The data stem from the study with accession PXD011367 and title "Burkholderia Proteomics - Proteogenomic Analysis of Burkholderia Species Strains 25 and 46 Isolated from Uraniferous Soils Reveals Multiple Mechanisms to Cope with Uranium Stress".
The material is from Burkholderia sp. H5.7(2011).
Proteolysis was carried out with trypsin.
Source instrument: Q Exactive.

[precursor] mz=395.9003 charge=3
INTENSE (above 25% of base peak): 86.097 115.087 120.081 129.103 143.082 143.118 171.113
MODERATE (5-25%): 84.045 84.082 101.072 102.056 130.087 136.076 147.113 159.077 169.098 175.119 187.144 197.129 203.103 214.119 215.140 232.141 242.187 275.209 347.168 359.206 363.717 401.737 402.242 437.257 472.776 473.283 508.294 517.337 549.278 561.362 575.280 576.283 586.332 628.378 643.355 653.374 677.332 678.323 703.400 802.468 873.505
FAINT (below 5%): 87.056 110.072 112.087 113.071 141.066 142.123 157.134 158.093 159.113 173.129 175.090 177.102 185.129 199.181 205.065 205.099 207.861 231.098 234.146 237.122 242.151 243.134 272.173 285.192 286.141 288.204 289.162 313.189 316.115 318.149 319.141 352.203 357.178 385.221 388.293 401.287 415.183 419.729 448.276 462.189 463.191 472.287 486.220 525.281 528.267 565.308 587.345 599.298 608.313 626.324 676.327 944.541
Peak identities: 147.113 -> y1, 275.209 -> y2, 388.293 -> y3, 517.337 -> y4, 703.400 -> y5, 352.203 -> y5++, 802.468 -> y6, 401.737 -> y6++, 873.505 -> y7, 437.257 -> y7++, 944.541 -> y8, 472.776 -> y8++, 508.294 -> y9++, 171.113 -> b2, 242.151 -> b3, 313.189 -> b4, 129.103 -> y1-H2O, 130.087 -> y1-NH3, 143.118 -> a2, 285.192 -> a4, 214.119 -> internal-AAA, 357.178 -> internal-AVE[Carbamidomethyl], 415.183 -> internal-VE[Carbamidomethyl]E, 486.220 -> internal-AVE[Carbamidomethyl]E, 528.267 -> internal-VE[Carbamidomethyl]EL, 84.045 -> imm(E-H2O), 84.082 -> imm(K-NH3), 86.097 -> imm(L/I), 102.056 -> imm(E)
Best hit: AVAAAVE[Carbamidomethyl]ELKK (probable, 85%); else none of these (unlikely, 15%)
Mods: carbamidomethylation on E7
Formula: C52H92N14O17
Theoretical neutral mass: 1184.6765 Da
Precursor mass error: +2.2 ppm
Explained intensity: 49%
Cleavages seen: 9 of 10
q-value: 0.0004
Stretches of unproven order: A1-V2